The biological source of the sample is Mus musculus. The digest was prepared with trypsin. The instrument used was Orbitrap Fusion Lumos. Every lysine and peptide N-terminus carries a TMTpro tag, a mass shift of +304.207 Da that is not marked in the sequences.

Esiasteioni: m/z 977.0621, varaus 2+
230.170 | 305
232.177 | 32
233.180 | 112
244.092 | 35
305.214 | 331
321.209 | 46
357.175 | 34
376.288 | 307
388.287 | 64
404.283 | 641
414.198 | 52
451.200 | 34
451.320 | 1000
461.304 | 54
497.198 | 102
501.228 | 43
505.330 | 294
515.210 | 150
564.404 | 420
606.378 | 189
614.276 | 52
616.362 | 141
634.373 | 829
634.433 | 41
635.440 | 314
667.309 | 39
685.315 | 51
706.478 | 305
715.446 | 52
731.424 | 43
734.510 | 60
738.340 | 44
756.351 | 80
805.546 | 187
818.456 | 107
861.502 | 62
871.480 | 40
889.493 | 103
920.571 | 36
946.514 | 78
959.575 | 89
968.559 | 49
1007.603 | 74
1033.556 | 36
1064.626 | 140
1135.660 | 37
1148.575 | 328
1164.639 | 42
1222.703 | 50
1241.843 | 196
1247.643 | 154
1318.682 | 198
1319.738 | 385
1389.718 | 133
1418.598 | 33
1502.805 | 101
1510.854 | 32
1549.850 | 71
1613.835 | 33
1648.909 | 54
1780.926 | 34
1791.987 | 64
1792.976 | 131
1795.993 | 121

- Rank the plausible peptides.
  VTEPSAGSDVAAIK (very high)

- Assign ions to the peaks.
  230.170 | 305 unassigned
232.177 | 32 unassigned
233.180 | 112 unassigned
244.092 | 35 unassigned
305.214 | 331 cleaved tag
321.209 | 46 unassigned
357.175 | 34 internal DVAA
376.288 | 307 a1
388.287 | 64 unassigned
404.283 | 641 b1
414.198 | 52 unassigned
451.200 | 34 unassigned
451.320 | 1000 y1
461.304 | 54 unassigned
497.198 | 102 unassigned
501.228 | 43 unassigned
505.330 | 294 b2
515.210 | 150 internal PSAGSD
564.404 | 420 y2
606.378 | 189 a3
614.276 | 52 unassigned
616.362 | 141 b3-H2O
634.373 | 829 b3
634.433 | 41 unassigned
635.440 | 314 y3
667.309 | 39 unassigned
685.315 | 51 unassigned
706.478 | 305 y4
715.446 | 52 unassigned
731.424 | 43 b4
734.510 | 60 unassigned
738.340 | 44 unassigned
756.351 | 80 unassigned
805.546 | 187 y5
818.456 | 107 b5
861.502 | 62 a6
871.480 | 40 b6-H2O
889.493 | 103 b6
920.571 | 36 y6
946.514 | 78 b7
959.575 | 89 unassigned
968.559 | 49 unassigned
1007.603 | 74 y7
1033.556 | 36 b8
1064.626 | 140 y8
1135.660 | 37 y9
1148.575 | 328 b9
1164.639 | 42 unassigned
1222.703 | 50 y10
1241.843 | 196 unassigned
1247.643 | 154 b10
1318.682 | 198 b11
1319.738 | 385 y11
1389.718 | 133 b12
1418.598 | 33 unassigned
1502.805 | 101 b13
1510.854 | 32 unassigned
1549.850 | 71 y13
1613.835 | 33 unassigned
1648.909 | 54 unassigned
1780.926 | 34 unassigned
1791.987 | 64 unassigned
1792.976 | 131 unassigned
1795.993 | 121 unassigned

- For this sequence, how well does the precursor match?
  The error is +1.1 ppm relative to the theoretical m/z of 977.0611.

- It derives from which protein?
  Medium-chain specific acyl-CoA dehydrogenase, mitochondrial (Acadm, P45952), residues 160 to 173.

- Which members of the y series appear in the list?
  y1, y2, y3, y4, y5, y6, y7, y8, y9, y10, y11 and y13.

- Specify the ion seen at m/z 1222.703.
  It is y10 at m/z 1222.703: the last 10 residues (SAGSDVAAIK), charge 1+.